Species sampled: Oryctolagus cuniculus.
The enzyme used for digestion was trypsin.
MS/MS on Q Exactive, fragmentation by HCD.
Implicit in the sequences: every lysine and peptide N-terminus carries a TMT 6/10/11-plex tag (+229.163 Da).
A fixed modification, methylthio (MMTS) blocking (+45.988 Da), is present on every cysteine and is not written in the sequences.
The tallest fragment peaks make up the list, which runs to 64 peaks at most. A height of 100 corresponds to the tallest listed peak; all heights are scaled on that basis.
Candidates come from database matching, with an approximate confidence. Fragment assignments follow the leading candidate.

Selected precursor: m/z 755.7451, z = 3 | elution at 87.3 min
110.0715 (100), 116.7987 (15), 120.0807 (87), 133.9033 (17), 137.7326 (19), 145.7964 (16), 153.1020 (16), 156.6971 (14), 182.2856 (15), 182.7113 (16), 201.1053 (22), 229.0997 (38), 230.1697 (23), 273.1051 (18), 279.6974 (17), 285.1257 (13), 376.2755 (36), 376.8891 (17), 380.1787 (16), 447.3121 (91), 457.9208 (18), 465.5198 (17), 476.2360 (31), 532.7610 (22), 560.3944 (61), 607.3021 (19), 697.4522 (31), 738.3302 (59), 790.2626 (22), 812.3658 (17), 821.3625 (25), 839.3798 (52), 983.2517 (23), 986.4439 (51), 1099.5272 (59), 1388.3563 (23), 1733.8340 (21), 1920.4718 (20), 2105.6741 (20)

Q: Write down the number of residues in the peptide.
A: Peptide length = 15 residues.

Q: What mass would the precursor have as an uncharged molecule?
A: Neutral mass = 3 × (m/z − 1.00728) = 2264.213 Da.

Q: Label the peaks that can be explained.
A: 376.2755 y1, 447.3121 y2, 560.3944 y3, 697.4522 y4, 476.2360 b2, 738.3302 b4, 839.3798 b5, 986.4439 b6, 1099.5272 b7, 821.3625 b5-H2O, 201.1053 PM-CO internal, 229.0997 PM internal, 607.3021 PMLQH internal, 110.0715 Imm-H, 120.0807 Imm-F, 230.1697 whole tag

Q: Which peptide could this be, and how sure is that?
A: MDFDTFLPMLQHIAK [secure, 99%]

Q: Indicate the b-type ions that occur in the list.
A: b2, b4, b5, b6 and b7.

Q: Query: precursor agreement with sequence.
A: Since the calculated m/z is 755.7440, the error works out to +1.4 ppm.